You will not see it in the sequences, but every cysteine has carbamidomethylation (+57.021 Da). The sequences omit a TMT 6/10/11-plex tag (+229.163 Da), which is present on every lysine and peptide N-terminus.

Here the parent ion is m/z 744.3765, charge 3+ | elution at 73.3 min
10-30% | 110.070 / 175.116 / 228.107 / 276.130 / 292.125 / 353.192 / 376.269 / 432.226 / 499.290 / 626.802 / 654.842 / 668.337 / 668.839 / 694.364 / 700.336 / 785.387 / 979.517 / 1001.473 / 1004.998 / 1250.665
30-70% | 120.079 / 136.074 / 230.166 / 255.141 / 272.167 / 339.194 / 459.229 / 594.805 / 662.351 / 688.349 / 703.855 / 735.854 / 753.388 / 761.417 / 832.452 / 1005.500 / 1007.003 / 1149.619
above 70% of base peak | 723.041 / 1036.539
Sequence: FGRDM[+15.9949]ETIGFAVYQVPR - 0.99
PTMs: oxidation on M5 | Formula: C98[13C]4H156N25[15N]O28S | Precursor error: -14.8 ppm | Explained intensity: 63% | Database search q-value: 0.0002 | Source protein: Calpain-1 catalytic subunit (Capn1, O35350) | Observed mass: 2230.108 Da
Peak identities:
- 120.079: F immonium
- 136.074: Y immonium
- 175.116: y1
- 230.166: whole tag
- 255.141: y2-NH3
- 272.167: y2
- 276.130: int GFA
- 292.125: int YQ
- 353.192: b4++
- 499.290: y4
- 626.802: b9++
- 662.351: y5
- 688.349: b4-NH3
- 700.336: b10++
- 723.041: prec-CH4SO+++
- 735.854: b11++
- 761.417: y6
- 785.387: b12++
- 832.452: y7
- 979.517: y8
- 1036.539: y9
- 1149.619: y10
- 1250.665: y11

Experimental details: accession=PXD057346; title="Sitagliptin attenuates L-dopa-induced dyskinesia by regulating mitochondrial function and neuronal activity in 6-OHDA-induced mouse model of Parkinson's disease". The sample was taken from Mus musculus. Proteolytic enzyme: trypsin. These are HCD spectra acquired on Orbitrap Exploris 240.